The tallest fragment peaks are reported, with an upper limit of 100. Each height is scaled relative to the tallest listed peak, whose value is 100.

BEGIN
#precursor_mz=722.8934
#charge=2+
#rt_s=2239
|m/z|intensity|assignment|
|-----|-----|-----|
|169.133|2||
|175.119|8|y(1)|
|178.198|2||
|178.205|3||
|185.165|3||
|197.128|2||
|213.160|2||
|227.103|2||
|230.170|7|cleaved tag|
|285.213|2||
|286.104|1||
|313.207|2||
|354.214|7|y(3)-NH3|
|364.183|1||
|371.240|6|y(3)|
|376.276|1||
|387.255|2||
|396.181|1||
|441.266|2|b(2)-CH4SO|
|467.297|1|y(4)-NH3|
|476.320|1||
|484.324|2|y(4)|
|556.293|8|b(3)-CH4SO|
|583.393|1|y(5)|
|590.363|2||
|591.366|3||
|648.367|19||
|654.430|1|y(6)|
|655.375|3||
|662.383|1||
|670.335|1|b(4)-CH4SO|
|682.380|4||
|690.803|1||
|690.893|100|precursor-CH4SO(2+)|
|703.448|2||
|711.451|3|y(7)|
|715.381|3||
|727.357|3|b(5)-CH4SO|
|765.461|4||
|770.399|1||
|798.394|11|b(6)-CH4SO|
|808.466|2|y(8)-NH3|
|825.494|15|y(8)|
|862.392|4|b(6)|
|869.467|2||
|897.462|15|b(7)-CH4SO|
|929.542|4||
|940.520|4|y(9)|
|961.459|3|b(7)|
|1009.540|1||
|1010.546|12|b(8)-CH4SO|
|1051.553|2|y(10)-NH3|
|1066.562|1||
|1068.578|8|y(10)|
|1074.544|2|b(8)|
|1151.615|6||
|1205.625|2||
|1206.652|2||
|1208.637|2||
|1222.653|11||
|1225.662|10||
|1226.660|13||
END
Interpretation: (+229.16)-M(+15.99)QDNGAVIPVR - 99%
Molecular formula: C58[13C]4H106N17[15N]O19S
Calculated mass: 1443.7707 Da
Share of listed intensity explained: 64%
From protein: S-adenosylmethionine synthase isoform type-1 (Mat1a, Q91X83)
Species: Mus musculus
Order taken from the database: P9-V10

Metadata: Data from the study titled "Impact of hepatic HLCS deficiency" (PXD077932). The sample derives from Mus musculus. Conditions of this sample: run type: fraction series; material: liver; genotype: Hlcs floxed; time: 24 h fasted; tmt mix: eGFP-injected control and iCre-injected Hlcs liver knockout; fraction: 23. Cleaved with trypsin. Fragmentation was carried out by HCD, with Orbitrap Fusion Lumos as the instrument.